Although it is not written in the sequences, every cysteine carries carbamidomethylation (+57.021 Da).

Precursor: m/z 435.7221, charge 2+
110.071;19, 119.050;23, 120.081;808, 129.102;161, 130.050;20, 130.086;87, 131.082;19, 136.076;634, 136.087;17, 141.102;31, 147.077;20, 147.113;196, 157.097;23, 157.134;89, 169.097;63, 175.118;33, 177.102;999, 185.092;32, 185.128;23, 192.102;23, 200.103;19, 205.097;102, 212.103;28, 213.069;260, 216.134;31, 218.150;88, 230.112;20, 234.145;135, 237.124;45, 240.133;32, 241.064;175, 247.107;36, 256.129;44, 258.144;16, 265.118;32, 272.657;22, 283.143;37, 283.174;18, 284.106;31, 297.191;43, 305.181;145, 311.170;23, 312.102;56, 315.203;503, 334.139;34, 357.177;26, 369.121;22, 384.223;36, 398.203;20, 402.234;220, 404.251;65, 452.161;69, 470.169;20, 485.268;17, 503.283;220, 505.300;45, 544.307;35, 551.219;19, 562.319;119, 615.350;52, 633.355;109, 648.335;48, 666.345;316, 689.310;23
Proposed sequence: GFYTSPAK [99%]
Molecular formula: C41H59N9O12
Mass error: +1.5 ppm
Explained intensity: 71%
Bonds covered: 6 of 7
Observed mass: 869.430 Da
Interpreted peaks:
110.071;19 <?>, 119.050;23 <?>, 120.081;808 <imm(F)>, 129.102;161 <y1-H2O>, 130.050;20 <?>, 130.086;87 <y1-NH3>, 131.082;19 <?>, 136.076;634 <imm(Y)>, 136.087;17 <?>, 141.102;31 <internal-PA-CO>, 147.077;20 <?>, 147.113;196 <y1>, 157.097;23 <internal-SP-CO>, 157.134;89 <?>, 169.097;63 <internal-PA>, 175.118;33 <?>, 177.102;999 <a2>, 185.092;32 <internal-SP>, 185.128;23 <?>, 192.102;23 <?>, 200.103;19 <?>, 205.097;102 <b2>, 212.103;28 <?>, 213.069;260 <?>, 216.134;31 <?>, 218.150;88 <y2>, 230.112;20 <?>, 234.145;135 <?>, 237.124;45 <internal-YT-CO>, 240.133;32 <?>, 241.064;175 <?>, 247.107;36 <internal-YT-H2O>, 256.129;44 <internal-SPA>, 258.144;16 <?>, 265.118;32 <internal-YT>, 272.657;22 <?>, 283.143;37 <?>, 283.174;18 <?>, 284.106;31 <?>, 297.191;43 <y3-H2O>, 305.181;145 <?>, 311.170;23 <?>, 312.102;56 <?>, 315.203;503 <y3>, 334.139;34 <?>, 357.177;26 <internal-TSPA>, 369.121;22 <?>, 384.223;36 <y4-H2O>, 398.203;20 <y7-H2O²⁺>, 402.234;220 <y4>, 404.251;65 <?>, 452.161;69 <?>, 470.169;20 <?>, 485.268;17 <y5-H2O>, 503.283;220 <y5>, 505.300;45 <?>, 544.307;35 <?>, 551.219;19 <?>, 562.319;119 <?>, 615.350;52 <?>, 633.355;109 <?>, 648.335;48 <y6-H2O>, 666.345;316 <y6>, 689.310;23 <?>

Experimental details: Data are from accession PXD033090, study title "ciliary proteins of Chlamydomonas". The sample analysed here came from Chlamydomonas reinhardtii. Sample details: strain: 21gr (CC-1690, mt+); genotype: wild type; material: cilia. Digest: trypsin. MS2 spectra: HCD, acquired on Q Exactive HF.